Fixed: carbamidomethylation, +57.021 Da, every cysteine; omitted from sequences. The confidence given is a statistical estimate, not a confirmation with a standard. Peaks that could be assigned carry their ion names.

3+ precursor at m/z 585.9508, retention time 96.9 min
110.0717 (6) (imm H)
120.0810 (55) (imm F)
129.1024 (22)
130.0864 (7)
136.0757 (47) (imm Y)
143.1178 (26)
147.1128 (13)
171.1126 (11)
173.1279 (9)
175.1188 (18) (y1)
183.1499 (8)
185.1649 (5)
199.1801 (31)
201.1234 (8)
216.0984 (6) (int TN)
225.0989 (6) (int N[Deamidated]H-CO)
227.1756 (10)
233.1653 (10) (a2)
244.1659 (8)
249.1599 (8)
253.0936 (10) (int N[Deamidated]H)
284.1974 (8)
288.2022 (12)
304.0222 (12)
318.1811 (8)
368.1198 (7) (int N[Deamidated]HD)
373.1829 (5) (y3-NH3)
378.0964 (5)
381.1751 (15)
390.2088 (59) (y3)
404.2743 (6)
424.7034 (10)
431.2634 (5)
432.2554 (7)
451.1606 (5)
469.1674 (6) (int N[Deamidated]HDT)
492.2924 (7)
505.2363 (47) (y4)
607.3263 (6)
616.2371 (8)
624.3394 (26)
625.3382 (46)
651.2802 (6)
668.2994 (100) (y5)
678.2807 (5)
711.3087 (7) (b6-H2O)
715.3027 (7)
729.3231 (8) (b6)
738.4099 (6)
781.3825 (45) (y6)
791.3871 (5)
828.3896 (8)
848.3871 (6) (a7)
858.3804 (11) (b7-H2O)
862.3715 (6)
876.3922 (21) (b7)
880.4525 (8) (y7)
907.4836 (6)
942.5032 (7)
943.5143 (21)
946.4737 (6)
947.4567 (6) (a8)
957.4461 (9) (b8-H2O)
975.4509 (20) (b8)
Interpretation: FLN[Deamidated]HDTFVIYDTNR
Assignment confidence: 90%
Monoisotopic mass: 1754.8264 Da | Share of listed intensity explained: 54% | Bonds covered: 7 of 13 | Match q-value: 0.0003 | Precursor neutral mass: 1754.831 Da | Stretches of unproven order: F1-T6, T12-N13

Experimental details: The biological source of the sample is Helicobacter cinaedi CCUG 18818 = ATCC BAA-847. The sample: strain: ATCC BAA-847. Digestion: trypsin. Mass spectrometer used: Q Exactive HF.